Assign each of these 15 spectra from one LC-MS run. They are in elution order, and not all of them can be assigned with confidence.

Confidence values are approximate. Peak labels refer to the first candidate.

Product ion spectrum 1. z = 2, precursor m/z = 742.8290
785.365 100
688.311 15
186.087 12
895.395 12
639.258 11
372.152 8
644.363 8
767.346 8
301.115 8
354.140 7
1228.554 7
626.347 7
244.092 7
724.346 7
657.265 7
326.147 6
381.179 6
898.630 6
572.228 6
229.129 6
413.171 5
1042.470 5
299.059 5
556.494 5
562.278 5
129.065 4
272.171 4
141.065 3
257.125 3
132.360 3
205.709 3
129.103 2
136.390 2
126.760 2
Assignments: 129.065 -> b(2); 129.103 -> y(1)-H2O; 186.087 -> b(3); 229.129 -> a(4); 244.092 -> int. GAD; 257.125 -> b(4); 301.115 -> int. GGAD; 354.140 -> b(5)-H2O; 372.152 -> b(5); 572.228 -> b(7); 639.258 -> int. PPADEE; 688.311 -> y(6); 767.346 -> y(7)-H2O; 785.365 -> y(7); 1042.470 -> y(9)
Proposed sequence: AGGADAEQPPADEEK (prob. 99%)
PTMs: none
Molecular formula: C60H93N17O27
Precursor error: +0.5 ppm
Order taken from the database: A1-G2, P10-K15

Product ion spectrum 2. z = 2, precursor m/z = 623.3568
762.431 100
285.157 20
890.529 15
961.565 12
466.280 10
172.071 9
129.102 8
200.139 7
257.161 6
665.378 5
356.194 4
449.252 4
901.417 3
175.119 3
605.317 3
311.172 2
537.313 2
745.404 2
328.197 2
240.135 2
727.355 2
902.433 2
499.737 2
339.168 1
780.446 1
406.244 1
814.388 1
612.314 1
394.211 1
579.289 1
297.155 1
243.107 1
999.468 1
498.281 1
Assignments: 172.071 -> b(2); 175.119 -> y(1); 200.139 -> int. AK; 240.135 -> int. AAP; 257.161 -> a(3); 285.157 -> b(3); 297.155 -> int. PGAA; 311.172 -> b(7)-NH3^2; 328.197 -> a(4); 339.168 -> b(4)-NH3; 356.194 -> b(4); 394.211 -> int. PGAAP; 449.252 -> y(4)-NH3; 466.280 -> y(4); 537.313 -> y(5); 665.378 -> y(7); 745.404 -> y(8)-NH3; 762.431 -> y(8); 780.446 -> b(9); 890.529 -> y(9); 961.565 -> y(10)
Proposed sequence: GNIAKPGAAPPPR (prob. 75%)

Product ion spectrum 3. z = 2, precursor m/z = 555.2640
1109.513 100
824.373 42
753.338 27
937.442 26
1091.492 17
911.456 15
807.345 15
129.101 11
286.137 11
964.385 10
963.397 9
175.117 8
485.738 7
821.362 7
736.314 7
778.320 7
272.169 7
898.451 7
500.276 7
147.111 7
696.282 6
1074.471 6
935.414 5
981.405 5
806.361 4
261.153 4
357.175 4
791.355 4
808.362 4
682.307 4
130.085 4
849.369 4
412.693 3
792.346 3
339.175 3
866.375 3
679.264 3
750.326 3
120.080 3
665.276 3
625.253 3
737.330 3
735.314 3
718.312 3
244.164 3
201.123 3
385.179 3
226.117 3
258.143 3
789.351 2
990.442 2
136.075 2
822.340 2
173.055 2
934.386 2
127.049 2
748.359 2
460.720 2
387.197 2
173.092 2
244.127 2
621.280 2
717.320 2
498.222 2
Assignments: 129.101 -> y(1)-H2O; 130.085 -> y(1)-NH3; 147.111 -> y(1); 173.055 -> b(2); 244.127 -> y(2)-NH3; 258.143 -> a(3); 261.153 -> y(2); 286.137 -> b(3); 357.175 -> b(4); 412.693 -> y(8)^2; 460.720 -> y(9)-NH3^2; 665.276 -> y(6)-NH3; 682.307 -> y(6); 736.314 -> y(7)-NH3; 753.338 -> y(7); 778.320 -> b(8); 806.361 -> y(8)-H2O; 807.345 -> y(8)-NH3; 824.373 -> y(8); 849.369 -> b(9); 935.414 -> a(10); 963.397 -> b(10); 1109.513 -> precursor
Proposed sequence: GDIAAQAEANK with a sodium ion in place of a proton (+21.982 Da) (unlocalised) (prob. 90%)

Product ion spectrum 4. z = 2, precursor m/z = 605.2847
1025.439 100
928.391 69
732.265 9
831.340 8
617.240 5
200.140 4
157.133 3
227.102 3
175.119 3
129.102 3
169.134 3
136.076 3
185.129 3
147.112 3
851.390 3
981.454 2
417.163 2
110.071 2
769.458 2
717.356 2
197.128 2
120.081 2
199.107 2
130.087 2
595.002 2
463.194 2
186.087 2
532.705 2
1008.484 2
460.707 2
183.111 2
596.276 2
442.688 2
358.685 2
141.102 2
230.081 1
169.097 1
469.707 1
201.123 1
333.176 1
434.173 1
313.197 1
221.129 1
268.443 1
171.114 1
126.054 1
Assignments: 141.102 -> int. AP-CO; 157.133 -> a(2); 169.097 -> int. AP; 169.134 -> int. PV-CO; 185.129 -> b(2); 197.128 -> int. PV; 596.276 -> precursor-H2O^2; 617.240 -> y(6); 732.265 -> y(7); 831.340 -> y(8); 928.391 -> y(9); 1025.439 -> y(10)
Proposed sequence: IAPPVDAESTTS, carrying a sodium ion in place of a proton (+21.982 Da) at an undetermined site (prob. 40%)

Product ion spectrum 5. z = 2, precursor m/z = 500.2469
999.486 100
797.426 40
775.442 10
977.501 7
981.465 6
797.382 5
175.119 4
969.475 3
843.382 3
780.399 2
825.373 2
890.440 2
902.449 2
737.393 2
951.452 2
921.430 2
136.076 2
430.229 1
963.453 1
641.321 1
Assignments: no assignments
Proposed sequence: no confident match

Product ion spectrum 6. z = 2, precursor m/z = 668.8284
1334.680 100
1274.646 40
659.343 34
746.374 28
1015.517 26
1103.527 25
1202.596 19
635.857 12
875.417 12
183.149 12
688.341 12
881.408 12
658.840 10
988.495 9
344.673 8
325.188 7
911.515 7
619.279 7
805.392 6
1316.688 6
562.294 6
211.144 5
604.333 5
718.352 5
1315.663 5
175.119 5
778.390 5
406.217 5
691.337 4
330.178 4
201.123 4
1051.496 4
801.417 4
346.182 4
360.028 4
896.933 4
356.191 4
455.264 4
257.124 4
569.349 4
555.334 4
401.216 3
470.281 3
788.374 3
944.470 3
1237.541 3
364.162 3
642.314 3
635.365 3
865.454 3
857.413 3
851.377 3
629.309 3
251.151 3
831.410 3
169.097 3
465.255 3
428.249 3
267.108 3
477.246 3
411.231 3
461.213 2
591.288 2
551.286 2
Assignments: 175.119 -> y(1); 346.182 -> y(3); 461.213 -> y(4); 619.279 -> y(6); 718.352 -> y(7); 881.408 -> y(8)
Proposed sequence: DGLGLYVASN(+0.98)GNR (prob. 85%)
PTMs: deamidation on N10
Molecular formula: C56H89N17O21
Precursor error: +0.3 ppm
Order taken from the database: D1-L5, A8-S9, G11-N12

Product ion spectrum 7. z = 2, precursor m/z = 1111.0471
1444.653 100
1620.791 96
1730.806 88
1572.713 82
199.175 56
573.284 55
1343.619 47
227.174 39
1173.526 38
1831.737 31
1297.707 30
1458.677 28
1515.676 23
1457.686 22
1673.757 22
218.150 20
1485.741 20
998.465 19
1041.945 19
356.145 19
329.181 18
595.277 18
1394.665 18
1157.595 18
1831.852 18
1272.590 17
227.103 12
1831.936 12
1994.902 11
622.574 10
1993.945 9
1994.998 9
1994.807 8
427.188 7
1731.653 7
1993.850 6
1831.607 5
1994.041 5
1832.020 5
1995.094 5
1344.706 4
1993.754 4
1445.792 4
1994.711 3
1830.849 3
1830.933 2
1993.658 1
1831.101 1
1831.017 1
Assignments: 218.150 -> y(2); 227.174 -> b(2); 329.181 -> y(3)-H2O; 595.277 -> y(5); 1173.526 -> y(10); 1272.590 -> y(11); 1343.619 -> y(12); 1444.653 -> y(13); 1572.713 -> y(15); 1673.757 -> y(16); 1730.806 -> y(17); 1831.852 -> y(18); 1994.902 -> y(19)
Proposed sequence: IIYTGTGATAVAAIC(+57.02)YPEEAK and a sodium ion in place of a proton (+21.982 Da), position not fixed by the fragments (prob. 90%)

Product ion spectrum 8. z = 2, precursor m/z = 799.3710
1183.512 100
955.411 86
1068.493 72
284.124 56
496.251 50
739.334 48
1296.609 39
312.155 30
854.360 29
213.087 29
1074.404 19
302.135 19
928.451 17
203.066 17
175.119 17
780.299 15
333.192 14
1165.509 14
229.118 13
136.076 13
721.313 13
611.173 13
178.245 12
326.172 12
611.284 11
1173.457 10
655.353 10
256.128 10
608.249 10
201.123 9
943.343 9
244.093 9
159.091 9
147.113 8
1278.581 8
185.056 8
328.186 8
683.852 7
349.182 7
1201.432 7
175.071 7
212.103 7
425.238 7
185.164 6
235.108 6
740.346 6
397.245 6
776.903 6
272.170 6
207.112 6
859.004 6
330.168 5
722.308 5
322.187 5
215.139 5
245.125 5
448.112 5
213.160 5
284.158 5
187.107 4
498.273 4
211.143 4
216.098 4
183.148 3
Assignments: 175.071 -> a(2); 175.119 -> y(1); 185.056 -> b(2)-H2O; 185.164 -> int. VL-CO; 187.107 -> int. SV; 201.123 -> int. LD-CO; 203.066 -> b(2); 207.112 -> int. FS-CO; 213.160 -> int. VL; 215.139 -> int. LT; 216.098 -> int. DQ-CO; 229.118 -> int. LD; 235.108 -> int. FS; 244.093 -> int. DQ; 245.125 -> y(2)-NH3; 284.124 -> b(3)-H2O; 302.135 -> b(3); 312.155 -> int. DLT-H2O; 328.186 -> int. VLD; 330.168 -> int. DLT; 349.182 -> y(3); 496.251 -> y(4); 611.284 -> y(5); 722.308 -> y(6)-NH3; 739.334 -> y(6); 854.360 -> y(7); 955.411 -> y(8); 1068.493 -> y(9); 1165.509 -> y(10)-H2O; 1183.512 -> y(10); 1278.581 -> y(11)-H2O; 1296.609 -> y(11)
Proposed sequence: DSVLDLTDQDFSSR (prob. 99%)
PTMs: none
Molecular formula: C66H104N18O28
Precursor error: +0.4 ppm
Order taken from the database: D1-S2

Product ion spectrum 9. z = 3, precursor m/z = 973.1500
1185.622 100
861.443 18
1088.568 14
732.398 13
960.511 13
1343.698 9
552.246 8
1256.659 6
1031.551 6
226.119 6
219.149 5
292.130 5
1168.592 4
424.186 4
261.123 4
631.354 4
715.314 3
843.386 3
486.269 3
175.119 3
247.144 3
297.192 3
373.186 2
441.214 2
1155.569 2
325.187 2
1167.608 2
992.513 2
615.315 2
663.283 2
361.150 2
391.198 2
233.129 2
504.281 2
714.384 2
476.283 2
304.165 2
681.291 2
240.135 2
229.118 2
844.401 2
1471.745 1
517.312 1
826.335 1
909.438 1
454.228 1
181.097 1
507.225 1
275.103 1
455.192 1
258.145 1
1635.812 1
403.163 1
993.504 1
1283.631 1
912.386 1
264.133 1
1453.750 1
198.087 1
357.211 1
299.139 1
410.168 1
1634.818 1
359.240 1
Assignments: 175.119 -> y(1); 219.149 -> int. FV-CO; 226.119 -> int. APG; 229.118 -> int. VE; 233.129 -> int. PY-CO; 247.144 -> int. FV; 261.123 -> int. PY; 264.133 -> int. YQ-CO; 292.130 -> int. YQ; 325.187 -> int. PGAV; 357.211 -> b(4); 359.240 -> y(3); 391.198 -> int. VGSF; 424.186 -> int. PYY; 454.228 -> int. PGAVE; 455.192 -> int. YYQ; 476.283 -> a(5); 486.269 -> b(5)-H2O; 504.281 -> b(5); 517.312 -> y(5); 552.246 -> int. PYYQ; 631.354 -> y(6); 714.384 -> b(7)-H2O; 715.314 -> int. PYYQY; 732.398 -> b(7); 861.443 -> y(8); 960.511 -> y(9); 992.513 -> b(9); 1031.551 -> y(10); 1088.568 -> y(11); 1155.569 -> b(10); 1167.608 -> y(12)-H2O; 1168.592 -> y(12)-NH3; 1185.622 -> y(12); 1256.659 -> y(13); 1283.631 -> b(11); 1343.698 -> y(14); 1453.750 -> y(15)-H2O; 1471.745 -> y(15); 1634.818 -> y(16); 1635.812 -> y(16) 13C
Proposed sequence: LVGSFVEPYYQYQSAPGAVETNSAALR (prob. 75%)

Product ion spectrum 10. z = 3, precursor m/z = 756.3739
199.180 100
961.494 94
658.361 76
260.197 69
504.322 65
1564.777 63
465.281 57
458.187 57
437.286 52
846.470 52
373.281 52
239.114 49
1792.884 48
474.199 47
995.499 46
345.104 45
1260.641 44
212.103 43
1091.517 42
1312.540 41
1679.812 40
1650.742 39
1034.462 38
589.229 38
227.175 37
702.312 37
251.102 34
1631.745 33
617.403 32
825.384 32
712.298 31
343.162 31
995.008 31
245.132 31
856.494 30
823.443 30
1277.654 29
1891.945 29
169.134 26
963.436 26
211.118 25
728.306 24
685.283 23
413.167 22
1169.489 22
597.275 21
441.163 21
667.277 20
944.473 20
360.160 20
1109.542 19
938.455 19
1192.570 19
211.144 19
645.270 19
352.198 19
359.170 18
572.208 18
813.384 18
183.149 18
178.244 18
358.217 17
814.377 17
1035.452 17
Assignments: 251.102 -> a(2); 658.361 -> y(8); 856.494 -> y(10); 995.008 -> y(20)^2; 1312.540 -> b(11); 1679.812 -> y(17); 1792.884 -> y(18); 1891.945 -> y(19)
Proposed sequence: DYPVIDHTYDAVVVGAGGAGLR, carrying a sodium ion in place of a proton (+21.982 Da) at an undetermined site (prob. 40%)

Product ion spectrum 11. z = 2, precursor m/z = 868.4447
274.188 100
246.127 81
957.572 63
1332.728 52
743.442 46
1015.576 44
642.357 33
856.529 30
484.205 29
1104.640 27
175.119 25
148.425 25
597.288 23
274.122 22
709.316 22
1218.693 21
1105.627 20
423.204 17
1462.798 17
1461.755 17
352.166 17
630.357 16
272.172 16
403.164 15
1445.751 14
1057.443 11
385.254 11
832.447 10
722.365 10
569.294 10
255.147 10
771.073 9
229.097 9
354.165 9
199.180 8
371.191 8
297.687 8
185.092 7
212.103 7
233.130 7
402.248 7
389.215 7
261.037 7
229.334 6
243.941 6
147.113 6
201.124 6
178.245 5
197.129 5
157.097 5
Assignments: 175.119 -> y(1); 246.127 -> a(2); 274.122 -> b(2); 274.188 -> y(2); 389.215 -> y(3); 403.164 -> b(3); 630.357 -> y(5); 743.442 -> y(6); 856.529 -> y(7); 957.572 -> y(8); 1104.640 -> y(9); 1218.693 -> y(10); 1332.728 -> y(11)
Proposed sequence: C(+57.02)LENNFTILQLDVR isolated at M+1 (prob. 99%)
PTMs: carbamidomethylation on C1
Molecular formula: C75H123N21O24S
Order taken from the database: C1-L2, Q10-L11

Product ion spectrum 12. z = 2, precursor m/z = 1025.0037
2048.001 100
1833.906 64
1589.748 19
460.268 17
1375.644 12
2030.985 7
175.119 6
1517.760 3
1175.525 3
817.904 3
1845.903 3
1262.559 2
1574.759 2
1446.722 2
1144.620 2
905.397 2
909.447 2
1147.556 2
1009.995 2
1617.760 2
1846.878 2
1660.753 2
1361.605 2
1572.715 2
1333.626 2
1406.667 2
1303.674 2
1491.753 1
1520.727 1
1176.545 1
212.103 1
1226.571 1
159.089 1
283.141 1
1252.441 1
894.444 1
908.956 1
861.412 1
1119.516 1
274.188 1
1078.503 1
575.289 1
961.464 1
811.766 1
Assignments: no assignments
Proposed sequence: no reliable match

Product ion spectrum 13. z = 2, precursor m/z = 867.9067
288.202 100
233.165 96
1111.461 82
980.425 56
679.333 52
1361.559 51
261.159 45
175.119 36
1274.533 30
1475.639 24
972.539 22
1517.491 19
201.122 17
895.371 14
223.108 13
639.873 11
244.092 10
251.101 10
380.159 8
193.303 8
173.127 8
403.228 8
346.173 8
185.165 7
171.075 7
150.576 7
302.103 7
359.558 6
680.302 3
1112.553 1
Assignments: 173.127 -> int. LS-CO; 175.119 -> y(1); 201.122 -> int. LS; 223.108 -> int. SY-CO; 233.165 -> a(2); 251.101 -> int. SY; 261.159 -> b(2); 403.228 -> y(3); 679.333 -> y(5); 980.425 -> y(8); 1111.461 -> y(9); 1274.533 -> y(10); 1361.559 -> y(11)
Proposed sequence: FLLSYMGEDFED(+14.02)VR (prob. 50%); alternatively FLLSYMGEDFEDVR(+14.02) (prob. 25%)

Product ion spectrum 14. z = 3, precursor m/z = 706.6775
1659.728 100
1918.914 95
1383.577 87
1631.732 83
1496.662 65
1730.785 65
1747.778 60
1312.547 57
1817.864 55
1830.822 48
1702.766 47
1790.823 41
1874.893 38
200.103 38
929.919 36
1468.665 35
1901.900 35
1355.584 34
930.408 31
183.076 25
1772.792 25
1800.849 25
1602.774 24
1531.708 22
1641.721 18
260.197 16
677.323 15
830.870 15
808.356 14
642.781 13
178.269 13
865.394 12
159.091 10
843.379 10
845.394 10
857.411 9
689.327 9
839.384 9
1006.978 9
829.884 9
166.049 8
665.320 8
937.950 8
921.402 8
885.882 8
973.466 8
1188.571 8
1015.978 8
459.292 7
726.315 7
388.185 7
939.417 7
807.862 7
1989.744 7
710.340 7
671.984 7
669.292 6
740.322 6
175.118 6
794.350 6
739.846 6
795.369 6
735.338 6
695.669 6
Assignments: 159.091 -> immonium W; 183.076 -> b(2)-NH3; 200.103 -> b(2); 260.197 -> y(2); 388.185 -> b(4); 459.292 -> y(4); 857.411 -> y(15)-NH3^2; 973.466 -> b(9); 1312.547 -> b(12); 1355.584 -> a(13); 1383.577 -> b(13); 1468.665 -> a(14); 1496.662 -> b(14); 1602.774 -> y(14); 1631.732 -> a(15); 1641.721 -> b(15)-H2O; 1659.728 -> b(15); 1702.766 -> a(16); 1730.785 -> b(16); 1800.849 -> y(16)-NH3; 1817.864 -> y(16); 1901.900 -> y(17)-NH3; 1918.914 -> y(17)
Proposed sequence: AQTSQALWSATEALYAQLK with a calcium ion in place of two protons (+37.947 Da); the site is not settled (prob. 90%)

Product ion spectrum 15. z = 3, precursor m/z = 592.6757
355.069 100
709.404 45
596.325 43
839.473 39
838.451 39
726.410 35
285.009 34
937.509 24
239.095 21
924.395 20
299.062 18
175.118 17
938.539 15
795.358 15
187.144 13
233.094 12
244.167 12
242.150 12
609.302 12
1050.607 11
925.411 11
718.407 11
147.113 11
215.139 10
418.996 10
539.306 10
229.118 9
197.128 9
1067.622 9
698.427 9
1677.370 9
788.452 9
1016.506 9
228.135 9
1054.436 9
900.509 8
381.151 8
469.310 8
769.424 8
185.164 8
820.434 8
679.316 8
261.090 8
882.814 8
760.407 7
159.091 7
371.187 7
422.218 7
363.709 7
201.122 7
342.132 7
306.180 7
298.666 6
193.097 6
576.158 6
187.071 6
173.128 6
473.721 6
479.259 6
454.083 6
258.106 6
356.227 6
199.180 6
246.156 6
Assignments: no assignments
Proposed sequence: no reliable match

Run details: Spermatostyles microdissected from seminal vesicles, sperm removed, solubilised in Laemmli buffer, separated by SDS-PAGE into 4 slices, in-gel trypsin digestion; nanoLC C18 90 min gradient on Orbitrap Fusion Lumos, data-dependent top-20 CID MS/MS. Experimental condition: organism: Cuerna striata; material: spermatostyles (pooled from several males); extract: SDS-PAGE gel slice, in-gel tryptic digest; fraction: gel slice 3. Protease for the digest: trypsin. Which instrument? Orbitrap Fusion Lumos.